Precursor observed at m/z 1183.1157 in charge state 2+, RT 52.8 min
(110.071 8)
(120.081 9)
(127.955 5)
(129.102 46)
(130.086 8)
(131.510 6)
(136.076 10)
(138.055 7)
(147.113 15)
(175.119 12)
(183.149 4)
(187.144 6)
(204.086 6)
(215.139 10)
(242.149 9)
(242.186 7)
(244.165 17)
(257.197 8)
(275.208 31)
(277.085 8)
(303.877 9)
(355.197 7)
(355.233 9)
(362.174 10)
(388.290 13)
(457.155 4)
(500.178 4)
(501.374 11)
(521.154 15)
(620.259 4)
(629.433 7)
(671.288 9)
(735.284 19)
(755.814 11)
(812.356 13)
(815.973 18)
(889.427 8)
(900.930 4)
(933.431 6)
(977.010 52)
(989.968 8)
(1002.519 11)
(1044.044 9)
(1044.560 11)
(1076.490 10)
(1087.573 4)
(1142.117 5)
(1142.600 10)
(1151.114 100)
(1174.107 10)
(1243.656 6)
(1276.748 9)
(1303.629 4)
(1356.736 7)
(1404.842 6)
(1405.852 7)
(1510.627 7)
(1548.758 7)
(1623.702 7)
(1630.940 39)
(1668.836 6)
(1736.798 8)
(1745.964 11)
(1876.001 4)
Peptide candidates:
1. TLM(+15.99)EEDPEKYEELLQLIKK	0.99
PTMs: oxidation on M3
Intensity explained: 63%
Protein's organism: Homo sapiens
Residues the ladder does not order: T1-L2, P7-E8, Y10-E12
Peak identities: y1-H2O = 129.102, y1-NH3 = 130.086, imm Y = 136.076, y1 = 147.113, a2 = 187.144, b2 = 215.139, y2-H2O = 257.197, y2 = 275.208, PEK internal = 355.197, LLQ internal = 355.233, b3 = 362.174, y3 = 388.290, y4 = 501.374, M(+15.99)EED internal = 521.154, b5 = 620.259, y5 = 629.433, b6-CH4SO = 671.288, b6 = 735.284, b12++ = 755.814, b13++ = 812.356, y13++ = 815.973, precursor-CH4SO++ = 1151.114, precursor-H2O++ = 1174.107, y10 = 1276.748, y11 = 1404.842, y11 M+1 = 1405.852, b12 = 1510.627, b13 = 1623.702, y13 = 1630.940, b14 = 1736.798, y14 = 1745.964

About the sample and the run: Origin (species): Homo sapiens. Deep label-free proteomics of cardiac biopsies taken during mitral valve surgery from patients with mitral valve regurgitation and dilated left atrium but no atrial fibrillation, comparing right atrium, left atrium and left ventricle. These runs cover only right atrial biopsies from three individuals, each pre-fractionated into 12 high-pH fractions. Conditions of this sample: material: right atrium biopsy; clinical group: mitral valve regurgitation; fraction: 8. Enzymatic digestion was performed using trypsin. Fragmentation: HCD; instrument: Q Exactive.